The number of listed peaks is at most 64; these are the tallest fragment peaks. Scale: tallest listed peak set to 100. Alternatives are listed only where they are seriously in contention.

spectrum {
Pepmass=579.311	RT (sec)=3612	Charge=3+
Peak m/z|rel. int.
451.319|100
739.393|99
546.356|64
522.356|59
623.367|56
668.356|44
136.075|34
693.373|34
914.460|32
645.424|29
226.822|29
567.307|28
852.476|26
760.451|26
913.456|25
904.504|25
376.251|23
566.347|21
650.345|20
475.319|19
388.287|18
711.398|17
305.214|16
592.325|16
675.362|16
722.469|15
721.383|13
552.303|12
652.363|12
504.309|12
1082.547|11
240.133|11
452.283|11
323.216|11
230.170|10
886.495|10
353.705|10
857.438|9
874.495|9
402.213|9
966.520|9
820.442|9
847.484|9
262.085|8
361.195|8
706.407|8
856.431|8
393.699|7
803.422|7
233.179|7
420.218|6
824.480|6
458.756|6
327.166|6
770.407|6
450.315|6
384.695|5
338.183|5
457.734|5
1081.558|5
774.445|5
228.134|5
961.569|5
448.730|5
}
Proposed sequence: (+304.21)-FDTALNM(+15.99)GDK(+304.21) [confident, 99%]
Mods: a TMTpro tag on the N-terminus, oxidation on M7 and a TMTpro tag on K10; Formula: C63[13C]14H124N14[15N]4O24S; Bonds covered: 9 of 9; Taxon: Bdellovibrio bacteriovorus; Measured neutral mass: 1734.911 Da
Matched peaks: 305.214 [intact tag]; 451.319 [y1]; 452.283 [b1]; 566.347 [y2]; 567.307 [b2]; 623.367 [y3]; 650.345 [b3-18]; 668.356 [b3]; 706.407 [y4-64]; 711.398 [a4]; 721.383 [b4-18]; 739.393 [b4]; 770.407 [y4]; 820.442 [y5-64]; 824.480 [a5]; 852.476 [b5]; 966.520 [b6]

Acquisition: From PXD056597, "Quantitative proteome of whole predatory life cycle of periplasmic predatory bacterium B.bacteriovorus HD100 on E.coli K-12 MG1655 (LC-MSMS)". Sampled organism(s): Bdellovibrio bacteriovorus HD100. Conditions of this sample: strain: HD100 and K-12 MG1655; material: cell pellet; genotype: wild type; medium: Ca/HEPES buffer. Enzyme used for proteolysis: trypsin. Spectra from Orbitrap Fusion Lumos.